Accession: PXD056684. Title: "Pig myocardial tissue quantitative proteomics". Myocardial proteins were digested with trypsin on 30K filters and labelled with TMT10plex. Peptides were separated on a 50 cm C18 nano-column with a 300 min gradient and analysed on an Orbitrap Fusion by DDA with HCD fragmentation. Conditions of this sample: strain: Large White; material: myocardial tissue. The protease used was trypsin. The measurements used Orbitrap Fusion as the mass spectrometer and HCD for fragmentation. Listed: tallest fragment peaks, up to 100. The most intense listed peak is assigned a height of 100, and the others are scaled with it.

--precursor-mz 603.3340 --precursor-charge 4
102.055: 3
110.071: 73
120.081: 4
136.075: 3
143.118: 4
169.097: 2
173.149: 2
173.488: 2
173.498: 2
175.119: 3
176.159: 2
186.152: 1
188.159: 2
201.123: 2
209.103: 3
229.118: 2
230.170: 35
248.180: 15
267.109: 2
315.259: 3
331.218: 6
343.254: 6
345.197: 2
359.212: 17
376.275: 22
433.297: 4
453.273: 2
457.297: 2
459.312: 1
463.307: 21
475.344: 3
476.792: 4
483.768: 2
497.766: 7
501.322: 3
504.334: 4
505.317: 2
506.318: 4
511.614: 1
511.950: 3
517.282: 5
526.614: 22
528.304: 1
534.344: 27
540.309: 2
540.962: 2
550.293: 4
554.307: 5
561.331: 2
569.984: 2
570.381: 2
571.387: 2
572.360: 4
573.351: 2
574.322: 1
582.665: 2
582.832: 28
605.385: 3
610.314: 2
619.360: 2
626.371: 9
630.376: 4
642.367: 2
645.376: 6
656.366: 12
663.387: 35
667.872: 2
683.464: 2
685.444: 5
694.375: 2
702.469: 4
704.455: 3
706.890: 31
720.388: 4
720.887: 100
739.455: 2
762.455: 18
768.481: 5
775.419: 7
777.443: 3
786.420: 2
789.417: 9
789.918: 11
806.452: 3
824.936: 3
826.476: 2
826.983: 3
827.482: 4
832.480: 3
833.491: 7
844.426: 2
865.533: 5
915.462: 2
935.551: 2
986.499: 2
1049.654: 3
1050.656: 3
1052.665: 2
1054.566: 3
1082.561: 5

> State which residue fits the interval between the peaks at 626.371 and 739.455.
Observed difference: 113.084. Matching residue: leucine or isoleucine (L/I). Residue mass: 113.084.

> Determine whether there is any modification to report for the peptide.
Affirmative: a TMT 6/10/11-plex tag on the N-terminus and a TMT 6/10/11-plex tag on K18.

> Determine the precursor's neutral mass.
2409.307 Da, found by subtracting 1.00728 from the m/z and multiplying the difference by 4.

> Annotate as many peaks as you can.
y(1) 376.28; y(2) 463.31; y(3) 534.34; y(4) 663.39; y(5) 762.46; y(6) 833.49; b(1) 359.21; b(4) 626.37; b(5) 739.46; b(7)^2+ 476.79; b(9)^2+ 582.83; b(10)^2+ 656.37; b(11)^2+ 720.89; b(12)^2+ 789.42; b(12)^3+ 526.61; b(13)^2+ 824.94; y(4)-18 645.38; y(8)-17 1082.56; b(7)-17 935.55; b(9)-17^2+ 574.32; a(1) 331.22; internal-PA 169.10; internal-VE-28 201.12; internal-HA 209.10; internal-VE 229.12; internal-EH 267.11; immonium E 102.06; immonium H 110.07; immonium F 120.08; tag ion 230.17; b(12)^2+ iso1 789.92

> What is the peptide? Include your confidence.
[TMT6plex]-EPAVIGRPDFEHAVEASK[TMT6plex] [0.99]

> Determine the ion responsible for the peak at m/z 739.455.
Peak at m/z 739.455, assigned b(5): the first 5 residues (EPAVI), charge 1+.

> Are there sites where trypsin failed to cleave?
It has none.